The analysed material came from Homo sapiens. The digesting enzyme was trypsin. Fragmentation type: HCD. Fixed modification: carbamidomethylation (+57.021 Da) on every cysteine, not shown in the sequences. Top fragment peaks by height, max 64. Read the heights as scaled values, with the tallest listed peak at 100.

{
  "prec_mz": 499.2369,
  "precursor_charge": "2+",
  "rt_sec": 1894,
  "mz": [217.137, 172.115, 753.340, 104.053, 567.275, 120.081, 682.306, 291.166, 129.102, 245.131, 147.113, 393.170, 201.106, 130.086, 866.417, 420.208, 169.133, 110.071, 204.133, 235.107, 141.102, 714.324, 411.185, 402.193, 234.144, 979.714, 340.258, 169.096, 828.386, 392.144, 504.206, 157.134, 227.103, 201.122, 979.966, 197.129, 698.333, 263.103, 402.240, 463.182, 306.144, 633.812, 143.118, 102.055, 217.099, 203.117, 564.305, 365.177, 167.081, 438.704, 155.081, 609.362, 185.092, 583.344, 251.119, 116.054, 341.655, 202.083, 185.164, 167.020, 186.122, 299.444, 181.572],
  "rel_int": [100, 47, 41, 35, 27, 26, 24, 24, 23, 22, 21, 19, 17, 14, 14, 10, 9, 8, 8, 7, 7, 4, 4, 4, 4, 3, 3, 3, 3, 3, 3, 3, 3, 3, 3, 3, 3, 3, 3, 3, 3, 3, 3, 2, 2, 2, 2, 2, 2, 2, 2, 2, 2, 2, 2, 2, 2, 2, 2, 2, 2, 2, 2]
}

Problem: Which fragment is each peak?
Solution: {"147.113": "y1", "204.133": "y2", "291.166": "y3", "420.208": "y4", "567.275": "y5", "682.306": "y6", "341.655": "y6(2+)", "753.340": "y7", "866.417": "y8", "245.131": "b2", "129.102": "y1-H2O", "130.086": "y1-NH3", "186.122": "y2-H2O", "402.193": "y4-H2O", "217.137": "a2", "235.107": "int N(deam)F-CO", "263.103": "int N(deam)F", "392.144": "int N(deam)FE", "463.182": "int AN(deam)FE", "102.055": "imm E", "104.053": "imm M", "120.081": "imm F"}

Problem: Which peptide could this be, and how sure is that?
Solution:
#1 MLAN(deam)FESGK - very strong, 99%

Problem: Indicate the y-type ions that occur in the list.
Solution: y1, y2, y3, y4, y5, y6, y7 and y8.